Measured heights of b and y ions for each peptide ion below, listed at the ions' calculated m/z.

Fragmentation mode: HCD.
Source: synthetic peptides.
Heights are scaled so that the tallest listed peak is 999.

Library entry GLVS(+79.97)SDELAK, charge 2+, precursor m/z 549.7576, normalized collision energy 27
829.334; 999 <y7>
464.705; 789 <y8(2+)>
171.113; 519 <b2>
662.336; 280 <y6>
928.402; 230 <y8>
270.181; 180 <b3>
147.113; 170 <y1>
218.150; 170 <y2>
521.247; 140 <y9(2+)>
575.304; 120 <y5>
460.277; 90 <y4>
331.234; 70 <y3>

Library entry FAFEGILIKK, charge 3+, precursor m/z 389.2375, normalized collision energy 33
275.208; 999 <y2>
671.481; 739 <y6>
219.113; 679 <b2>
800.524; 639 <y7>
501.376; 569 <y4>
388.292; 500 <y3>
147.113; 290 <y1>
251.192; 100 <y4(2+)>
474.300; 70 <y8(2+)>
614.460; 70 <y5>
366.181; 50 <b3>
552.245; 40 <b5>
947.592; 40 <y8>
400.766; 30 <y7(2+)>

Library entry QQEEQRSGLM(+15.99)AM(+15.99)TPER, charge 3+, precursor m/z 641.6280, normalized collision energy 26
833.880; 999 <y14(2+)>
704.837; 531 <y12(2+)>
720.334; 531 <y6>
769.359; 510 <y13(2+)>
640.808; 404 <y11(2+)>
502.262; 276 <y4>
867.370; 276 <y7>
649.297; 255 <y5>
401.214; 234 <y3>
434.189; 234 <y7(2+)>
257.124; 128 <b2>
490.731; 85 <y8(2+)>
897.909; 85 <y15(2+)>
175.119; 64 <y1>
360.671; 64 <y6(2+)>
562.757; 42 <y10(2+)>
602.275; 42 <b10(2+)>
980.454; 42 <y8>

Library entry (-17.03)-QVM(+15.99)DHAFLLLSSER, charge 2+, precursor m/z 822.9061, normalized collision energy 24
964.546; 999 <y8>
1035.583; 879 <y9>
681.266; 779 <b6>
817.478; 749 <y7>
478.226; 699 <y4>
704.394; 699 <y6>
610.229; 669 <b5>
591.310; 659 <y5>
586.825; 549 <y10(2+)>
828.334; 539 <b7>
1054.503; 440 <b9>
941.419; 420 <b8>
1167.587; 300 <b10>
175.119; 270 <y1>
717.856; 210 <y12(2+)>
391.194; 180 <y3>
1172.642; 100 <y10>
358.143; 70 <b3>
1287.669; 60 <y11>
304.162; 30 <y2>

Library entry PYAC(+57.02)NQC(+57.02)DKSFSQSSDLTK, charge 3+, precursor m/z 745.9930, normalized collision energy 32
261.123; 999 <b2>
988.428; 809 <y17(2+)>
865.426; 669 <y8>
1099.527; 649 <y10>
248.160; 629 <y2>
650.336; 599 <y6>
1012.495; 500 <y9>
147.113; 480 <y1>
332.160; 480 <b3>
1069.959; 480 <y18(2+)>
361.245; 400 <y3>
476.271; 340 <y4>
952.909; 340 <y16(2+)>
1227.622; 260 <y11>
938.367; 240 <b16(2+)>
492.191; 220 <b4>
1009.350; 220 <b8>
1502.679; 220 <y13>
563.304; 190 <y5>
778.394; 180 <y7>
734.293; 160 <b6>
872.894; 160 <y15(2+)>
1342.649; 150 <y12>
612.742; 110 <b10(2+)>
815.872; 90 <y14(2+)>

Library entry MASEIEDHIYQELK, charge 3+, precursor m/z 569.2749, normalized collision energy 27
752.370; 999 <y12(2+)>
787.888; 699 <y13(2+)>
203.085; 200 <b2>
644.333; 160 <y10(2+)>
708.854; 90 <y11(2+)>
260.197; 80 <y2>
680.361; 70 <y5>
147.113; 50 <y1>
587.791; 50 <y9(2+)>
523.269; 30 <y8(2+)>
793.445; 30 <y6>
930.504; 30 <y7>
1045.531; 30 <y8>
1174.574; 30 <y9>
290.117; 20 <b3>
389.239; 20 <y3>
465.756; 20 <y7(2+)>
517.298; 20 <y4>

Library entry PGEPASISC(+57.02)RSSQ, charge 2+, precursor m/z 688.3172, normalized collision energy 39
1092.510; 999 <y10>
155.081; 889 <b2>
147.076; 739 <y1>
284.124; 649 <b3>
924.420; 569 <y8>
724.304; 500 <y6>
995.457; 300 <y9>
1278.574; 210 <y12>
837.388; 180 <y7>
234.108; 130 <y2>
637.272; 110 <y5>
477.242; 100 <y4>

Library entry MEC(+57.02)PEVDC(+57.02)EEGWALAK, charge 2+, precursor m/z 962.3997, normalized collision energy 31
421.121; 999 <b3>
1178.515; 809 <y10>
261.090; 789 <b2>
1503.678; 619 <y13>
752.343; 450 <y13(2+)>
402.271; 440 <y4>
218.150; 430 <y2>
1063.488; 390 <y9>
645.372; 370 <y6>
832.358; 350 <y14(2+)>
1277.583; 340 <y11>
331.234; 310 <y3>
774.414; 230 <y7>
147.113; 200 <y1>
903.457; 150 <y8>
588.350; 130 <y5>
1406.626; 120 <y12>
647.216; 100 <b5>
746.285; 90 <b6>
861.312; 40 <b7>
1663.709; 40 <y14>
518.174; 30 <b4>

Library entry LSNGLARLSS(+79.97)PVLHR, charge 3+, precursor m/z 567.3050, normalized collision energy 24
750.396; 999 <y13(2+)>
793.912; 759 <y14(2+)>
693.374; 460 <y12(2+)>
608.322; 300 <y10(2+)>
201.123; 250 <b2>
664.864; 140 <y11(2+)>
621.383; 100 <y5>
311.195; 90 <y5(2+)>
572.803; 60 <y9(2+)>
372.188; 50 <b4>
425.262; 50 <y3>
485.272; 40 <b5>
175.119; 30 <y1>
312.178; 20 <y2>
315.166; 20 <b3>
638.326; 20 <b12(2+)>
712.410; 20 <b7>
763.398; 20 <b14(2+)>
788.381; 20 <y6>
825.494; 20 <b8>
912.526; 20 <b9>
356.709; 10 <b7(2+)>
394.694; 10 <y6(2+)>
413.251; 10 <b8(2+)>
438.210; 10 <y7(2+)>
540.266; 10 <b10(2+)>
556.309; 10 <b6>

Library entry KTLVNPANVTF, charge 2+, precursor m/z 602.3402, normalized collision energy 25
937.547; 999 <b9>
267.134; 759 <y2>
838.478; 539 <b8>
519.801; 509 <b10(2+)>
166.086; 330 <y1>
469.277; 310 <b9(2+)>
419.743; 270 <b8(2+)>
1038.594; 260 <b10>
648.335; 180 <y6>
556.345; 170 <b5>
724.435; 160 <b7>
442.302; 150 <b4>
362.721; 70 <b7(2+)>
762.378; 60 <y7>
327.203; 50 <b6(2+)>
366.202; 30 <y3>
230.150; 20 <b2>
343.234; 20 <b3>
480.245; 10 <y4>

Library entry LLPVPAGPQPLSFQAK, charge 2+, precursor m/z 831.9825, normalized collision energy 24
620.838; 999 <y12(2+)>
718.898; 589 <y14(2+)>
1240.668; 490 <y12>
324.228; 180 <b3>
423.297; 120 <b4>
227.175; 110 <b2>
1072.579; 70 <y10>
790.446; 60 <y7>
1015.557; 60 <y9>
1436.790; 50 <y14>
775.440; 30 <y15(2+)>
580.309; 20 <y5>
591.386; 20 <b6>
648.408; 20 <b7>
1143.616; 20 <y11>
1339.737; 20 <y13>
147.113; 10 <y1>
346.208; 10 <y3>
493.277; 10 <y4>
536.793; 10 <y10(2+)>
670.372; 10 <y13(2+)>